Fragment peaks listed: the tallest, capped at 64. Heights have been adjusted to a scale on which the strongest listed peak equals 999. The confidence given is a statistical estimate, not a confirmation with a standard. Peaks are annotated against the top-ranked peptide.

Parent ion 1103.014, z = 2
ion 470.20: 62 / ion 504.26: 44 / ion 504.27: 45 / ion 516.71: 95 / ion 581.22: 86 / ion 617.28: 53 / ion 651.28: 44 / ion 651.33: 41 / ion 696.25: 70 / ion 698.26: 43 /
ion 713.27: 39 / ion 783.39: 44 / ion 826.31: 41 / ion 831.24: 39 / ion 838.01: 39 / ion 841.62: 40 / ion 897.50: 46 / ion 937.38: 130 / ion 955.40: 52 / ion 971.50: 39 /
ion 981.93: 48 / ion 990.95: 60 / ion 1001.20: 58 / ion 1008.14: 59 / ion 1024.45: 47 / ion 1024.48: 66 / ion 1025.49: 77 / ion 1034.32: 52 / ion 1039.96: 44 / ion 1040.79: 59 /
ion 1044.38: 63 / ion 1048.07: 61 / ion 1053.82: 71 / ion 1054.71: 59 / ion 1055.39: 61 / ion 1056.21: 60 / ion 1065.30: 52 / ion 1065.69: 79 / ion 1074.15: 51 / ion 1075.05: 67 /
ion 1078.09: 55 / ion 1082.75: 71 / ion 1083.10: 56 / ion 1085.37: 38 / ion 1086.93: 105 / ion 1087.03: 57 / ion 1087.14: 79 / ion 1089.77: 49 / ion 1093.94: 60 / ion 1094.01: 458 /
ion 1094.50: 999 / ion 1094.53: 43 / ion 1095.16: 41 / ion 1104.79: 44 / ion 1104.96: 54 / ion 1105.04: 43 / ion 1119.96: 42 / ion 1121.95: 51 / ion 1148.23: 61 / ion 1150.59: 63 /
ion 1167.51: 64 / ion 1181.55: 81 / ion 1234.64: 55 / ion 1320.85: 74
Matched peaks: [(504.27, "y4"), (651.33, "y5 +F"), (1024.48, "y9"), (1181.55, "b10"), (981.93, "y17-NH3++"), (581.22, "b5-NH3"), (696.25, "b6-NH3"), (937.38, "b8-NH3"), (1094.01, "precursor-H2O++"), (1094.50, "precursor-NH3++"), (1025.49, "y9 M+1")]
Best match: QPEDQDQINIGNAMFIEKD [uncertain]

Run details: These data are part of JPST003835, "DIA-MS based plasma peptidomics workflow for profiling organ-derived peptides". The sample derives from Mus musculus. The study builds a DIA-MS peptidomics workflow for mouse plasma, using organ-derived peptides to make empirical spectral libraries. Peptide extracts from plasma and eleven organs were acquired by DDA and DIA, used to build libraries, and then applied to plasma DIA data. Experimental condition: material: liver; extract: endogenous peptide extract. No protease was added before measurement. Recorded on timsTOF HT.